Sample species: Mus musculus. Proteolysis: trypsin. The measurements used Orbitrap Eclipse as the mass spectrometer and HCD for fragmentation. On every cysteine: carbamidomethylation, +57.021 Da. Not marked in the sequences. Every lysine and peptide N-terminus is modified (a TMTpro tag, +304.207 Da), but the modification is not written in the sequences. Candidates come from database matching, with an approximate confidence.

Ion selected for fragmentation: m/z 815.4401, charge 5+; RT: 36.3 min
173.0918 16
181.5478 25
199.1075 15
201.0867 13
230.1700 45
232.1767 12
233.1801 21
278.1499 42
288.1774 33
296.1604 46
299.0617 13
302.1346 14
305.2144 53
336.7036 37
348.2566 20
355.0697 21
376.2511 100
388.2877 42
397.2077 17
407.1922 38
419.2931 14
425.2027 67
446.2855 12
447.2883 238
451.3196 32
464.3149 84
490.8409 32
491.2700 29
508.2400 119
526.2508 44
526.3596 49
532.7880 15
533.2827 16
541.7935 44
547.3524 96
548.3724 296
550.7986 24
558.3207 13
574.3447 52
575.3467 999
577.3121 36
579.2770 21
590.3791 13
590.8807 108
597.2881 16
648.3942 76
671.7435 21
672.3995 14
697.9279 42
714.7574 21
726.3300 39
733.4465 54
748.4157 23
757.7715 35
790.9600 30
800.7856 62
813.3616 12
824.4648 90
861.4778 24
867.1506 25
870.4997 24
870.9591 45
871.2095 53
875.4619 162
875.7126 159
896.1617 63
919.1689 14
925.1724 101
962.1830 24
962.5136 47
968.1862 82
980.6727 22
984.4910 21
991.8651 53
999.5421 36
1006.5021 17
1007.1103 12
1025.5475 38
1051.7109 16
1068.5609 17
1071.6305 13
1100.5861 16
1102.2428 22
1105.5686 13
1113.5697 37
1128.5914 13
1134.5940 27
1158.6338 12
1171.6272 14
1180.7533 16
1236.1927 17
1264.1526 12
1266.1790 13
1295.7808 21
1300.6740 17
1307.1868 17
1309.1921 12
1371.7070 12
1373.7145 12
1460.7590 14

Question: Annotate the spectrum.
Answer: 451.3196 y1 | 548.3724 y2 | 980.6727 y3 | 490.8409 y3++ | 1051.7109 y4 | 526.3596 y4++ | 1180.7533 y5 | 590.8807 y5++ | 1295.7808 y6 | 648.3942 y6++ | 697.9279 y7++ | 733.4465 y8++ | 790.9600 y9++ | 1007.1103 y10++ | 671.7435 y10+++ | 1071.6305 y11++ | 714.7574 y11+++ | 757.7715 y12+++ | 800.7856 y13+++ | 1236.1927 y14++ | 824.4648 y14+++ | 867.1506 y15+++ | 896.1617 y16+++ | 925.1724 y17+++ | 968.1862 y18+++ | 991.8651 y19+++ | 1025.5475 y20+++ | 1068.5609 y21+++ | 1102.2428 y22+++ | 1134.5940 y23+++ | 376.2511 b1 | 447.2883 b2 | 575.3467 b3 | 672.3995 b4 | 870.4997 b6 | 999.5421 b7 | 1100.5861 b8 | 1171.6272 b9 | 1300.6740 b10 | 558.3207 b3-NH3 | 348.2566 a1 | 419.2931 a2 | 547.3524 a3 | 173.0918 int TA | 199.1075 int PT | 201.0867 int AE | 278.1499 int PPT-H2O | 296.1604 int PPT | 302.1346 int ETA | 425.2027 int PPTE | 526.2508 int PPTET | 597.2881 int PPTETA | 748.4157 int EKDA | 305.2144 whole tag

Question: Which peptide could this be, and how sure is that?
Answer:
* AAQPPTETAESSQAEEEKDAVDEAKPK	99%